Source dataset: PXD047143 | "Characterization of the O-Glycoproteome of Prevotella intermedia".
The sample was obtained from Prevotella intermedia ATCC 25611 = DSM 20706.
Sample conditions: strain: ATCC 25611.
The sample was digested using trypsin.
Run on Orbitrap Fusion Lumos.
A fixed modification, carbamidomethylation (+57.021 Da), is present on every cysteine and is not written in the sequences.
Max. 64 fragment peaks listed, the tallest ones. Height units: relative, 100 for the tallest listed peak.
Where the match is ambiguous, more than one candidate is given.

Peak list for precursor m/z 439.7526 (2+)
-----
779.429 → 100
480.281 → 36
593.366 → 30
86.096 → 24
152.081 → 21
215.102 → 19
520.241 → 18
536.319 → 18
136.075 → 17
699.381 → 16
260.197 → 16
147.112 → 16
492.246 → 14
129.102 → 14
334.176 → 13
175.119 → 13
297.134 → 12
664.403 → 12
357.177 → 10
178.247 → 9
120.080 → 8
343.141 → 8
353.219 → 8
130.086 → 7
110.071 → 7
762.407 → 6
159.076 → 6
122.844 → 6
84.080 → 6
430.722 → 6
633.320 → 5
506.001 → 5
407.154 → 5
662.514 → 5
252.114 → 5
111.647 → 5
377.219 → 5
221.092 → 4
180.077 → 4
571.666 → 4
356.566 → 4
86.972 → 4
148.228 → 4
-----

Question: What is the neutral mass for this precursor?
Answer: Result 877.491 Da; calc: (m/z − 1.00728) × 2.

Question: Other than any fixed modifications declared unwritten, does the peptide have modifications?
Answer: No, none to report.

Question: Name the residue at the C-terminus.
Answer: It is lysine (K).

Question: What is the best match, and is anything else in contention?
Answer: VDAIGYLK
Match confidence: 99%
Other candidates: none in contention

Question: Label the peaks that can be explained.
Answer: 84.08 imm K-NH3, 86.10 imm L/I, 129.10 y1-H2O, 130.09 y1-NH3, 136.08 imm Y, 147.11 y1, 215.10 b2, 221.09 internal GY, 260.20 y2, 334.18 internal IGY, 357.18 internal DAIG, 480.28 y4, 593.37 y5, 664.40 y6, 762.41 y7-NH3, 779.43 y7